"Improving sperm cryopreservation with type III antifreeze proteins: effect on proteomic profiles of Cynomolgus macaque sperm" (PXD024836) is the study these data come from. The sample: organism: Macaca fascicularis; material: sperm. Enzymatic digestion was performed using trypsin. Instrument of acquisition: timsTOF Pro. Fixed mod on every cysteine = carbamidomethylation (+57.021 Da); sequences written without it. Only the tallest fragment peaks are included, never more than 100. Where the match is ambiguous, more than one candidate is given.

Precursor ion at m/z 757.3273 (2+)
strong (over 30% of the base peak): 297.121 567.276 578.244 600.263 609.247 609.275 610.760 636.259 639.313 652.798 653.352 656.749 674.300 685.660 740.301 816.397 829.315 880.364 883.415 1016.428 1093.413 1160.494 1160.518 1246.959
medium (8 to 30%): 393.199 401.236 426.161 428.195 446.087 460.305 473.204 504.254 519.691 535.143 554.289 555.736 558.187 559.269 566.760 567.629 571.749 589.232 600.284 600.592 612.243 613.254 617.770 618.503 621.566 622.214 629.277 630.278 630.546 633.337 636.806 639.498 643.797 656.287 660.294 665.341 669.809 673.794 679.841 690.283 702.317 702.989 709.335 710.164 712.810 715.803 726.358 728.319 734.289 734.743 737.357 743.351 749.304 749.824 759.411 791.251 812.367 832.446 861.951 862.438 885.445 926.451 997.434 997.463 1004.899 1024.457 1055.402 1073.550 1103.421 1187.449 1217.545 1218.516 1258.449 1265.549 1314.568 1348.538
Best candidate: TTEETIHANYGFM
Certainty: 45%
Precursor neutral mass: 1512.640 Da
Peak labels: y11++ (656.287); b7 (812.367); b8 (883.415); b9 (997.463); b10 (1160.518); b11 (1217.545); b11++ (609.275); b11-H2O++ (600.263); b12-H2O++ (673.794); b12-NH3++ (674.300)